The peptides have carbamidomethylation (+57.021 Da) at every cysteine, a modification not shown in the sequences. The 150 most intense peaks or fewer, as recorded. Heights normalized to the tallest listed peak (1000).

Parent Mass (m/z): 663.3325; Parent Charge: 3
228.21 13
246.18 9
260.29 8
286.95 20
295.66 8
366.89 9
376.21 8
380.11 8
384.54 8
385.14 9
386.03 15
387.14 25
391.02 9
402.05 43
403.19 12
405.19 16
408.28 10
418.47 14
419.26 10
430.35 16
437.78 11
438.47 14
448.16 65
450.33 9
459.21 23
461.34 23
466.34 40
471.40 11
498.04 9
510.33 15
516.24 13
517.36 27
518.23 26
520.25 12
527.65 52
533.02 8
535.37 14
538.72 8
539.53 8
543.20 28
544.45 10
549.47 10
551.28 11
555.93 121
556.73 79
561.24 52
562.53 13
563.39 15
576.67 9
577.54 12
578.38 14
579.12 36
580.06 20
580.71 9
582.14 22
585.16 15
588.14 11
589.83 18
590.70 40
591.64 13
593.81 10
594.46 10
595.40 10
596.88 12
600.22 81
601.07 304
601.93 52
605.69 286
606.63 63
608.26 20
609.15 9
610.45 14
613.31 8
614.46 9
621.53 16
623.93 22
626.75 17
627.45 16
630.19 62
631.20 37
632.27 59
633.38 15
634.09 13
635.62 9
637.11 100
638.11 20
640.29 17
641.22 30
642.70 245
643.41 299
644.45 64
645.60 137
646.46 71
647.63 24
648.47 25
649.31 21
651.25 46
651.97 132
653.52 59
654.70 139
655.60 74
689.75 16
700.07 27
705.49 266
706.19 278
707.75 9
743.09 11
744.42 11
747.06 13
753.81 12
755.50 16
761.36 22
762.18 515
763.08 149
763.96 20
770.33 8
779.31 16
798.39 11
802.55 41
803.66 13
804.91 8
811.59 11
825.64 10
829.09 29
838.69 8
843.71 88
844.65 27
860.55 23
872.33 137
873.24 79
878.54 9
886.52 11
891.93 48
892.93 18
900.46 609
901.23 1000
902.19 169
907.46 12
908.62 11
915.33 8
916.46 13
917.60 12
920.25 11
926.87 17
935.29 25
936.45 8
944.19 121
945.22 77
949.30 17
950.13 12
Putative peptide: TSGGYITVVGHNPDEGKTR
ID confidence: 99%
Alternatives: -
Modified residues: none
Theoretical neutral mass: 1986.9759 Da
Precursor mass error: -0.1 ppm
Backbone bonds with an ion: 10 of 18
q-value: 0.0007
From protein: 60S ribosomal protein L2 (LEL_08169, A0A162KGI3)
Residues the ladder does not order: I6-T7, G10-N12, D14-E15, G16-R19
What each peak is:
461.34 y4
802.55 y7 +PDE
555.93 y10 2+ +GHN
654.70 y12 2+ +VV
762.18 y14 2+ +IT
843.71 y15 2+ +Y
872.33 y16 2+ +G
900.46 y17 2+ +G
601.07 y17 3+
944.19 y18 2+ +S
466.34 b5
642.70 b13 2+
448.16 b5-H2O
561.24 b6-H2O
761.36 b8-H2O
605.69 y11 2+ or b18 3+
705.49 y6 or y13 2+
803.66 y7 iso1

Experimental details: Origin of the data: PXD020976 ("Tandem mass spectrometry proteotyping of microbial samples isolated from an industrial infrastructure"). Proteins were subjected to digestion with trypsin. Instrument: LTQ Orbitrap. MS2 resolution: low (0.5 m/z tolerance).